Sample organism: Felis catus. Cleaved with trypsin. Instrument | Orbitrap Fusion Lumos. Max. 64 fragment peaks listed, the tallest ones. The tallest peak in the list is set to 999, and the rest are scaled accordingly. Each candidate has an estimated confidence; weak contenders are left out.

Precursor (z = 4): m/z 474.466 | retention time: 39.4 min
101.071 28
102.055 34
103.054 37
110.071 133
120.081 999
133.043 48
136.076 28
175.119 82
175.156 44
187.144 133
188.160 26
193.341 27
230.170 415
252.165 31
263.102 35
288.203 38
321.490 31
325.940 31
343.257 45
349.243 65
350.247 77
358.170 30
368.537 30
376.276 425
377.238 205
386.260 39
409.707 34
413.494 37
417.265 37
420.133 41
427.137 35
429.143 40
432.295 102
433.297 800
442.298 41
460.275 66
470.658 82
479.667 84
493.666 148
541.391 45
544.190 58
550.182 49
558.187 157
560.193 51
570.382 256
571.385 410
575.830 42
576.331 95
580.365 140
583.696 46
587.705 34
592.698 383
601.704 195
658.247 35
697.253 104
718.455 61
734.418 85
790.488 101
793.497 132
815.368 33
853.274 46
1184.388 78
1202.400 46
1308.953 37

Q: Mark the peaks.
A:
- 102.055: immonium E
- 110.071: immonium H
- 120.081: immonium F
- 133.043: immonium C(cam)
- 230.170: intact tag
- 263.102: b2
- 376.276: y1
- 427.137: HC[+57.0215]E internal
- 429.143: b6²⁺
- 433.297: y2
- 493.666: b7²⁺
- 550.182: DC[+57.0215]HH internal
- 558.187: b8²⁺
- 560.193: b4
- 580.365: y3
- 592.698: b9-H2O²⁺
- 601.704: b9²⁺
- 658.247: b10²⁺
- 697.253: b5
- 1184.388: b9-H2O
- 1202.400: b9

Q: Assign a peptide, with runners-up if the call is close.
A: FDC[+57.0215]HHC[+57.0215]EESLFGK[+229.1629] [almost certain, 99%]